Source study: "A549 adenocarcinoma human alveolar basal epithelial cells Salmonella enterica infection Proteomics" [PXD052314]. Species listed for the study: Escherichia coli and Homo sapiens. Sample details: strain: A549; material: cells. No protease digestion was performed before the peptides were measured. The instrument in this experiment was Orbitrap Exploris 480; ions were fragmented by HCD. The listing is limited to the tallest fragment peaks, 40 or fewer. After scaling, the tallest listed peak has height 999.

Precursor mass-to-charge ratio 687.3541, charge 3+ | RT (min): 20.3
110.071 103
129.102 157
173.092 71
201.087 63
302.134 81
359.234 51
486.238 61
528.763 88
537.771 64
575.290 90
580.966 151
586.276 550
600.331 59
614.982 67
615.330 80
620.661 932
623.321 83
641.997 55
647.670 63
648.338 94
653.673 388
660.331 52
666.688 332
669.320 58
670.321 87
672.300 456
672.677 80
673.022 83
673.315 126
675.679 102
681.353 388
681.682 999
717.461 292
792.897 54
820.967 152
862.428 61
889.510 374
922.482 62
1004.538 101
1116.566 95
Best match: AEARARASNEDGDIKRIST
Chance of being right: 90%
Modified residues: none
Precursor error: -0.1 ppm
Bond coverage: 5 of 18
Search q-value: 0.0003
Protein match: SUMO-activating enzyme subunit 2 (UBA2, Q9UBT2)
Location: 222-240
Taxon: Homo sapiens
Residues whose order the peaks leave open: A1-E2, A3-E10, G12-D13, I14-K15, R16-T19
Annotation: 717.461 y_6; 359.234 y_6 2+; 889.510 y_8; 1004.538 y_9; 620.661 y_17 3+; 201.087 b_2; 528.763 b_10 2+; 586.276 b_11 2+; 672.300 b_13 2+; 792.897 b_15 2+; 862.428 b_16-NH3 2+; 173.092 a_2; 681.353 precursor-H2O 3+; 681.682 precursor-NH3 3+